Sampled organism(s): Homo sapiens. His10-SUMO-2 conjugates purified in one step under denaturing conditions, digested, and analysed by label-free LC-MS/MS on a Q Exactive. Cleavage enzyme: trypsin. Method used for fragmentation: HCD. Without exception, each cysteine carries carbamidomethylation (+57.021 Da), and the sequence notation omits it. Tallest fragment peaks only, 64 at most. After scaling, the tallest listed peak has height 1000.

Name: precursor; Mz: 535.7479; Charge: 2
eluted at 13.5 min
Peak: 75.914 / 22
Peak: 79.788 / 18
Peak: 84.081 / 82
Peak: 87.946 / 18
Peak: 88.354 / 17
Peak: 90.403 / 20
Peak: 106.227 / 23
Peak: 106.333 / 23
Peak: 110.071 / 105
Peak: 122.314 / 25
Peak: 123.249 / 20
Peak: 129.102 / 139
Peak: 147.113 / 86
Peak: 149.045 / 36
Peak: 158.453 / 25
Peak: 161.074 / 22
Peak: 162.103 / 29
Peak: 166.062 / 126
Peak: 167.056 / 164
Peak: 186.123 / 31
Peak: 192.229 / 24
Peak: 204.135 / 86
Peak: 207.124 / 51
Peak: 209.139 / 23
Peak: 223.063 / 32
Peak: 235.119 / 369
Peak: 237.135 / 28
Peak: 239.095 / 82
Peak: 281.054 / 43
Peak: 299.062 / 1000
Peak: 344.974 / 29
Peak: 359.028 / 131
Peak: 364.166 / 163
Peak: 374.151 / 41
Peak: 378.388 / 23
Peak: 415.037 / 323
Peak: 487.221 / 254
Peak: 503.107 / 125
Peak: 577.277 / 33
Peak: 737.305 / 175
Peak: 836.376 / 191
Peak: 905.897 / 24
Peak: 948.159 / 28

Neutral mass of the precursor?
Neutral mass: 1069.481 Da; formula: (m/z − 1.00728) × 2.

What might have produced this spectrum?
- PHVCNVCGK	0.99

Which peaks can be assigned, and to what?
84.081 [immonium K-NH3] | 110.071 [immonium H] | 129.102 [y1-H2O] | 147.113 [y1] | 186.123 [y2-H2O] | 204.135 [y2] | 207.124 [a2] | 235.119 [b2] | 364.166 [y3] | 374.151 [int(VCN)] | 487.221 [y8++] | 577.277 [y5] | 737.305 [y6] | 836.376 [y7]

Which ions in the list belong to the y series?
y1, y2, y3, y5, y6, y7 and y8.

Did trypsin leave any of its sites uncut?
None.

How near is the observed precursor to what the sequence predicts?
Calc. m/z 535.7471, error +1.4 ppm.

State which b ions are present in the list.
b2.